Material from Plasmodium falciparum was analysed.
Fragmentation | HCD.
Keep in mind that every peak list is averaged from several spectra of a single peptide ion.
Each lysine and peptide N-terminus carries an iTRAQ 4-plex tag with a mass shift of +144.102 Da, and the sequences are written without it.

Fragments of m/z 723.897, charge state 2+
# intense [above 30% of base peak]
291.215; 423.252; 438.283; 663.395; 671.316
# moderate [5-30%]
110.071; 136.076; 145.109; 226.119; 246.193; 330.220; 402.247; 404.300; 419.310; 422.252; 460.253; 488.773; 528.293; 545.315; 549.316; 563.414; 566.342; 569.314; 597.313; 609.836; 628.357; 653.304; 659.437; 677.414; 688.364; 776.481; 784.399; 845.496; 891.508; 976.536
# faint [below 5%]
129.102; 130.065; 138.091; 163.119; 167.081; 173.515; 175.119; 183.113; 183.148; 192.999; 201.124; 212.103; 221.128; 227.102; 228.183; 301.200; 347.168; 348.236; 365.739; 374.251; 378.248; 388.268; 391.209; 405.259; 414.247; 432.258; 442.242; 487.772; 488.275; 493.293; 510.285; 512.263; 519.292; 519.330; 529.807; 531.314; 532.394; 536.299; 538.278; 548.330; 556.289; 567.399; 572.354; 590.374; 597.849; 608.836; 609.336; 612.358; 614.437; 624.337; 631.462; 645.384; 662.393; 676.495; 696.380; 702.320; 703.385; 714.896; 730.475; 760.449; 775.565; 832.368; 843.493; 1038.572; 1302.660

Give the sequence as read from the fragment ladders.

The precursor, m/z 723.897 with charge state 2+, has neutral mass 1445.779 Da.

Stepping through the y ions from the C-terminus, beginning from water plus a proton (19.018):
y1 291.215: +272.197 = K(+144.10)
y2 438.283: +147.068 = F
y3 566.342: +128.059 = Q
y4 663.395: +97.053 = P
y5 776.481: +113.086 = L/I
y6 891.508: +115.027 = D
y7 1038.572: +147.064 = F
Delta (MH+ - last y): 408.21 = a gap (could be T + Y, after taking off the terminal +144.10, in either order)

b ladder (N-terminus first), start = proton (1.007):
b? 556.289: +555.282 = a gap, left open
b? 671.316: +115.027 = D
b? 784.399: +113.083 = L/I

The steps fix (408.21 Da)FDLPQFK, where a mass stands for residues that they leave open. Any L could be I.

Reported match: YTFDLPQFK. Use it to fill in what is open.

Gap 408.21 -> [iTRAQ4plex]-YT (408.213)
Calculated mass 1445.780 Da; observed 1445.779 Da.

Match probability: 99%
Peak labels: {"immonium Y": 136.076, "intact tag": 145.109, "PQ internal": 226.119, "y1": 291.215, "b2-H2O": 391.209, "y2": 438.283, "a3": 528.293, "b3-H2O": 538.278, "y3-H2O": 548.330, "y3-NH3": 549.316, "b3": 556.289, "y3": 566.342, "y4-H2O": 645.384, "b4-H2O": 653.304, "y4": 663.395, "b4": 671.316, "parent-H2O++": 714.896, "y5": 776.481, "b5": 784.399, "y6": 891.508, "y7": 1038.572}